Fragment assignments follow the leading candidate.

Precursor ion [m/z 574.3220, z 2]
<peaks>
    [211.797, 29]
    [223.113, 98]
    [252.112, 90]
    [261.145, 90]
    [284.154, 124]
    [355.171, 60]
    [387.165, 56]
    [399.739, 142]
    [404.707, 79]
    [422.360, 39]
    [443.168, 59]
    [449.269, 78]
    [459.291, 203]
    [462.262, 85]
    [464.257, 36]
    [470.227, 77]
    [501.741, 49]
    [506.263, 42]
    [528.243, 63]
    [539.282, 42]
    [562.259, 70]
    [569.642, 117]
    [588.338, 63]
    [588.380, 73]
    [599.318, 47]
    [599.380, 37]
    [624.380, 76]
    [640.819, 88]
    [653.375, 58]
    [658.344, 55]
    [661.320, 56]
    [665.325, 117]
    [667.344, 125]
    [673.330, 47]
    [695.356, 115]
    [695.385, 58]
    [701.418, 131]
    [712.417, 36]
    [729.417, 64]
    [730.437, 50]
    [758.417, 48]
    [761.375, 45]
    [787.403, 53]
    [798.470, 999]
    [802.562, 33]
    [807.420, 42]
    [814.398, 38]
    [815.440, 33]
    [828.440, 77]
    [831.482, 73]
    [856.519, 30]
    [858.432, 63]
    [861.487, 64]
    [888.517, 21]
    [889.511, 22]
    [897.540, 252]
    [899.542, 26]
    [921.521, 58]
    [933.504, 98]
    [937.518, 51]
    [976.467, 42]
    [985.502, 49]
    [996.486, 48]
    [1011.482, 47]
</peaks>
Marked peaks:
459.291 → y4
588.338 → y5 +E
701.418 → y6 +L
798.470 → y7 +P
399.739 → y7^2+
897.540 → y8 +V
449.269 → y8^2+
539.282 → internal PLEQA
Best match: SYVPLEQALK
Reliability: very high
Modified residues: none
Formula: C53H86N12O16
Monoisotopic mass: 1146.6285 Da
Error: +0.8 ppm
Share of listed intensity explained: 36%
Cleavages seen: 5 of 9
Species: Chlamydomonas reinhardtii

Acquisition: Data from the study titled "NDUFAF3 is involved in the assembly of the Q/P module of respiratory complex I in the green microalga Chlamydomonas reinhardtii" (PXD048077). Source species: Chlamydomonas reinhardtii. For digestion, trypsin was used. The mass spectrometer was Q Exactive.